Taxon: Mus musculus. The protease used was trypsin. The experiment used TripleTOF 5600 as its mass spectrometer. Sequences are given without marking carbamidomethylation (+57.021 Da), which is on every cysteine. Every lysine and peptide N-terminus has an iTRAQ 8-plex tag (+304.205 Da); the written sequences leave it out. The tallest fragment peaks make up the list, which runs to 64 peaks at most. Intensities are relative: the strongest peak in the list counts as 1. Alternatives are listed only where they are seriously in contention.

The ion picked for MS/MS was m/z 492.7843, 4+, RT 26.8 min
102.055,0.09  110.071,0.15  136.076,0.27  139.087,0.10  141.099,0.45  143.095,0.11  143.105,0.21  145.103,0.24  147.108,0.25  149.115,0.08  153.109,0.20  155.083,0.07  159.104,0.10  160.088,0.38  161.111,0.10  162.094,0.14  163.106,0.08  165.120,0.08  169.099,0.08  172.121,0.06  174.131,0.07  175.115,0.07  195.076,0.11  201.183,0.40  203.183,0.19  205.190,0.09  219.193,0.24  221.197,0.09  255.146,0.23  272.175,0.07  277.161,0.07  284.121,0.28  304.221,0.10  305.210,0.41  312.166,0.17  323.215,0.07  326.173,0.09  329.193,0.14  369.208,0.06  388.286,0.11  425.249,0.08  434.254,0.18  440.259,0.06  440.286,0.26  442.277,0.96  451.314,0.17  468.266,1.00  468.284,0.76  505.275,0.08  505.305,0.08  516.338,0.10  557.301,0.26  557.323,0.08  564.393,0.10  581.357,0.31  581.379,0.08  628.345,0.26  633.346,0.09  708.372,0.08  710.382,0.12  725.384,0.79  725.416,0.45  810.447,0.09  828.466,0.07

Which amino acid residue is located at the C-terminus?
Arginine, R.

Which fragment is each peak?
102.055 imm. E
136.076 imm. Y
255.146 y2-NH3+
272.175 y2+
284.121 int(PAD)
305.210 intact tag
312.166 y3-NH3+
329.193 y3+
425.249 y4-NH3+
440.286 a1+
442.277 y4+
468.284 b1+
557.301 y5+
581.357 b2+
628.345 y6+
708.372 y7-NH3+
725.384 y7+

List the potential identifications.
1) YLETKPADLGPR, 0.99

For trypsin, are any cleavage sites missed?
No, none.

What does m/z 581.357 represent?
m/z 581.357 corresponds to b2+, i.e. the first 2 residues (YL), charge 1+.

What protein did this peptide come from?
tRNA-dihydrouridine(47) synthase [NAD(P)(+)]-like (Dus3l, Q91XI1), residues 139 to 150.

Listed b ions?
b1 and b2.